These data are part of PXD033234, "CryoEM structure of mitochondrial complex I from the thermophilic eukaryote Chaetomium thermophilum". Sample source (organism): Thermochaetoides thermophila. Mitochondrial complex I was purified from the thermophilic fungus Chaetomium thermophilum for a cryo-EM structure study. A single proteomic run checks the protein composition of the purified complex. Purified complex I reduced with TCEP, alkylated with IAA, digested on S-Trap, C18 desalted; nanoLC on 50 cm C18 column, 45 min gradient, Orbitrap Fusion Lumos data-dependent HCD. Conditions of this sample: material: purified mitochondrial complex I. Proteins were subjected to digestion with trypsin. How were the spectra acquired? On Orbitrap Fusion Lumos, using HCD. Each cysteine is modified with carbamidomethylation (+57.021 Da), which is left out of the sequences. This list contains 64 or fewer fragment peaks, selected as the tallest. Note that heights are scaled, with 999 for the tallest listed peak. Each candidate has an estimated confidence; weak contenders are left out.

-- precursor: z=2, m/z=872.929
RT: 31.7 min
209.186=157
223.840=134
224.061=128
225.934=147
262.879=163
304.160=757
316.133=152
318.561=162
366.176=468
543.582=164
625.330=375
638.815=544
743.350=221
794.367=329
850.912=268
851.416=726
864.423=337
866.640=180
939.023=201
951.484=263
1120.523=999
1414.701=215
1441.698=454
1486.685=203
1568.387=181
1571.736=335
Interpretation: [Acetyl]-SLPERPGATPTYEER (very likely, 90%)
Elemental formula: C75H117N21O27; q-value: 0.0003; Protein match: chitin synthase (CTHT_0059710, G0SEU2); Species: Chaetomium thermophilum; Measured neutral mass: 1743.843 Da; Residues whose order the peaks leave open: S1-E4, P6-T9, P10-E13, E14-R15
Peak identities:
304.16,y2
625.33,b5
638.82,y11 2+
743.35,y13-NH3 2+
794.37,y6
864.42,precursor-NH3 2+
951.48,b9
1120.52,y10
1441.70,b13